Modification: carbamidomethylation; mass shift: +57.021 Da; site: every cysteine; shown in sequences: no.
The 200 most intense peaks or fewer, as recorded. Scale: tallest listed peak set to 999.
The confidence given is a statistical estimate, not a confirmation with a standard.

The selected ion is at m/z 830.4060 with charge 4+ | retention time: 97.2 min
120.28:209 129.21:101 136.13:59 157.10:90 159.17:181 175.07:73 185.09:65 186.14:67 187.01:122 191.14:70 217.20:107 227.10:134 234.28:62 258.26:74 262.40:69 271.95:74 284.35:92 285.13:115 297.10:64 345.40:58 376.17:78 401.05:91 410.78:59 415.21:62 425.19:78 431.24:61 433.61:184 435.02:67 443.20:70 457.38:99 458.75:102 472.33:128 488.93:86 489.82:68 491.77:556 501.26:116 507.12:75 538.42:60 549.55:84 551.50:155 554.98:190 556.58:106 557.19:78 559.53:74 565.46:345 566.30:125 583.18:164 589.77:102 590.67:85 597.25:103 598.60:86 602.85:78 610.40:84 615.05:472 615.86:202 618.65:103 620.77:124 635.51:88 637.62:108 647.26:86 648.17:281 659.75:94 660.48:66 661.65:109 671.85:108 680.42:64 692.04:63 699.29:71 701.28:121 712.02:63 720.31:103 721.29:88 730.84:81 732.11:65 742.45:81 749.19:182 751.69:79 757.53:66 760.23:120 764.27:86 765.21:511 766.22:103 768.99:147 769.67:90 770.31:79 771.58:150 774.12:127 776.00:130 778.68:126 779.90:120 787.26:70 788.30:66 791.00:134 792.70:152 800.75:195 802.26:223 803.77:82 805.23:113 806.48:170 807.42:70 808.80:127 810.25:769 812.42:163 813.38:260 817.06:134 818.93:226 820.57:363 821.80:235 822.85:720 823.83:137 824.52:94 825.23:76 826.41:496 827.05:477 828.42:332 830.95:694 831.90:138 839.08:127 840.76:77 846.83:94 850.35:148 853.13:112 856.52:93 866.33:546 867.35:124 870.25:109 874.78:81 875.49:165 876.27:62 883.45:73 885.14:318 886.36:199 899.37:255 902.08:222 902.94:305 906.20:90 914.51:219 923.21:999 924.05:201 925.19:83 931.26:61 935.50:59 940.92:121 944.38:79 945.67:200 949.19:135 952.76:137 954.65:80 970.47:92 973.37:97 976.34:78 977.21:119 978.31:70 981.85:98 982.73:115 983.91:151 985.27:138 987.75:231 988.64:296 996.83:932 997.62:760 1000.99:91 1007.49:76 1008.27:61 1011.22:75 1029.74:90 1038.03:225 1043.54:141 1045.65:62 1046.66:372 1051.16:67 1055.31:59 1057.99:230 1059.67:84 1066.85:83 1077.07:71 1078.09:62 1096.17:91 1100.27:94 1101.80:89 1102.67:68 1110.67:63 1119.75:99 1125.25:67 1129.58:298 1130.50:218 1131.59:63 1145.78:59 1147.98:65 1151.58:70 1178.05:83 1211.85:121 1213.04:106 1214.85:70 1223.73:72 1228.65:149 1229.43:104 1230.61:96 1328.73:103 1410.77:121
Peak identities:
  175.07 y1 +R
  866.33 y8
  822.85 y14^2
  923.21 y16^2 +NS
  996.83 y17^2 +F
  185.09 b2 +AL
  699.29 b6
  885.14 b8 +GE
  491.77 b9^2 +P
  565.46 b10^2 +F
  615.05 b11^2 +V
  271.95 a3
  157.10 a2 or y1-H2O
  867.35 y8 13C
First choice: ALDHFN(+0.98)GEPFVVFNSDSFWLEGPRPNLGR
Assignment confidence: 0.75

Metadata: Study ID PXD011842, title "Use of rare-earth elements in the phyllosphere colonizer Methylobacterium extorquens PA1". Sample species: Methylorubrum extorquens PA1. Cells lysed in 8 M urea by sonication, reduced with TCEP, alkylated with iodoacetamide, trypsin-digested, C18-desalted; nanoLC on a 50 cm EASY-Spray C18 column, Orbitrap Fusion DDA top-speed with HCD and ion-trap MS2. Sample conditions: strain: PA1; material: bacterial cells; setting: in planta (Arabidopsis thaliana phyllosphere). Digestion protease: trypsin. Fragmentation by HCD; spectra measured on Orbitrap Fusion. The fragment scans are low resolution (about ±0.5 m/z).